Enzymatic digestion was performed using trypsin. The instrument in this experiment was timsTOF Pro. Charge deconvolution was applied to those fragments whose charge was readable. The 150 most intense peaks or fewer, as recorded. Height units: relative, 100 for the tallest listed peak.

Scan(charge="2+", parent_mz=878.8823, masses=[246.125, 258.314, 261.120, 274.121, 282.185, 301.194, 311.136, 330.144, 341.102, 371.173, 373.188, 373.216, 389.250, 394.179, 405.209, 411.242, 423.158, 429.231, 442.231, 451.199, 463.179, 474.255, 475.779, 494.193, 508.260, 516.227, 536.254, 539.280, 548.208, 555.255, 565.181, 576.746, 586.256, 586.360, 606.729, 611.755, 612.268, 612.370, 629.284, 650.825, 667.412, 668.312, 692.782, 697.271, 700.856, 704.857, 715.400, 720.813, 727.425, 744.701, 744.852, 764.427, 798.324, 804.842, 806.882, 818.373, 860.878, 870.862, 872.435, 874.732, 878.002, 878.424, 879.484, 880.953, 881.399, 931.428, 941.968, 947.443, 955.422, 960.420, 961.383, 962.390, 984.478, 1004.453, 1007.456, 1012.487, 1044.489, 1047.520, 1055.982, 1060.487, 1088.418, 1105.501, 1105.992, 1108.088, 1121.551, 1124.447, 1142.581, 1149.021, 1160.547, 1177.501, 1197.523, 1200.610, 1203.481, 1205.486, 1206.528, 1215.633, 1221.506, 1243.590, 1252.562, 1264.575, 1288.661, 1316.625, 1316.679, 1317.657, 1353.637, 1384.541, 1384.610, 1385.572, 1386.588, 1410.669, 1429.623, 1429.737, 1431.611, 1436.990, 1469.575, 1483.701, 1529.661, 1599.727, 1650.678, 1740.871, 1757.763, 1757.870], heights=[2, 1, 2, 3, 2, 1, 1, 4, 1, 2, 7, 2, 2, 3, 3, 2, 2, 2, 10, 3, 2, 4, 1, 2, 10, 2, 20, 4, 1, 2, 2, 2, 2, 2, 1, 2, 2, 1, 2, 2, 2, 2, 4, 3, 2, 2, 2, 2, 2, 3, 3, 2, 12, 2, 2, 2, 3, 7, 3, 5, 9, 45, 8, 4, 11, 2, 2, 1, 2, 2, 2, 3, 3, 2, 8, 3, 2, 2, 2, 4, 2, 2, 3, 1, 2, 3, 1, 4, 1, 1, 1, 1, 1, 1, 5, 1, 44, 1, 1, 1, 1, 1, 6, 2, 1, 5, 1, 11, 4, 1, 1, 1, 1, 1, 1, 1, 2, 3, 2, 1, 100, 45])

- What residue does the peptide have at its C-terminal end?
  That is arginine (R).

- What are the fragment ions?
  * 246.125 = a2
* 274.121 = b2
* 373.188 = b3
* 508.260 = a4
* 536.254 = b4
* 692.782 = y10^2+
* 697.271 = y5
* 798.324 = y6
* 961.383 = y7
* 1060.487 = b8
* 1124.447 = y8
* 1203.481 = y9-H2O
* 1221.506 = y9
* 1384.541 = y10

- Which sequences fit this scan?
  LC(cam)VYPYYTTTC(cam)C(cam)R - 0.99

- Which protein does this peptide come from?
  ADAMTS-like protein 4 (Adamtsl4, Q80T21), residues 1010 to 1022.

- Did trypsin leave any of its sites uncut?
  None present.

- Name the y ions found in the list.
  y5, y6, y7, y8, y9 and y10.

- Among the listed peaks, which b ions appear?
  b2, b3, b4 and b8.